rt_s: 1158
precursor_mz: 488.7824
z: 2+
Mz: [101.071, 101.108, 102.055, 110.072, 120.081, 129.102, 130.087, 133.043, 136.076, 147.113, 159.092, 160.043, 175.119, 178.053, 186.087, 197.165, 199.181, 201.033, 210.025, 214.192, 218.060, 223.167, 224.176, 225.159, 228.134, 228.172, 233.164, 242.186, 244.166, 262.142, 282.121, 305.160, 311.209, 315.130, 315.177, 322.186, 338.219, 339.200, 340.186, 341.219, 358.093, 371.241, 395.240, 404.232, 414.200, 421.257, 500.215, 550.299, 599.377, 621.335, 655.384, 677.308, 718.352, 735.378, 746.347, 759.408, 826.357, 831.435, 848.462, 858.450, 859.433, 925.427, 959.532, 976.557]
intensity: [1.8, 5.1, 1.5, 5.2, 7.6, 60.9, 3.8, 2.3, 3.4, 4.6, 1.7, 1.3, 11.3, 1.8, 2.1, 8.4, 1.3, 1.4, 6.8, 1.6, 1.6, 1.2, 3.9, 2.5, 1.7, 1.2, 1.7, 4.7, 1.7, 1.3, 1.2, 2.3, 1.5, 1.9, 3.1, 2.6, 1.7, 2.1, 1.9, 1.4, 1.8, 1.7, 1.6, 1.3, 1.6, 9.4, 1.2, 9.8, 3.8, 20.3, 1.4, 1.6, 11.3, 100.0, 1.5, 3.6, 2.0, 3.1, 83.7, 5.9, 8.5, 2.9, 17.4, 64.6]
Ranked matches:
1. KLNAEVFR [0.99]
Elemental formula: C44H73N13O12
Calculated monoisotopic mass: 975.5502 Da
Intensity explained: 67%
Cleavages seen: 7 of 7
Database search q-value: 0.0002
From protein: Ribosomal L18p/L5e family (ACA1_378220, L8GRC7)
Protein positions: 190-197
Order not shown by the fragments: none
Assigned peaks: 101.108 = a1; 102.055 = imm. E; 120.081 = imm. F; 175.119 = y1; 186.087 = int. NA; 214.192 = a2; 224.176 = b2-H2O; 225.159 = b2-NH3; 228.134 = int. LN; 242.186 = b2; 305.160 = y2-NH3; 315.130 = int. NAE; 322.186 = y2; 338.219 = b3-H2O; 339.200 = b3-NH3; 404.232 = y3-NH3; 414.200 = int. NAEV; 421.257 = y3; 550.299 = y4; 621.335 = y5; 655.384 = b6; 718.352 = y6-NH3; 735.378 = y6; 831.435 = y7-NH3; 848.462 = y7; 976.557 = precursor

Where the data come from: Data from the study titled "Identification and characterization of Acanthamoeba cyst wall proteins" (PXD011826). This sample is of Acanthamoeba castellanii str. Neff origin. enzyme=trypsin.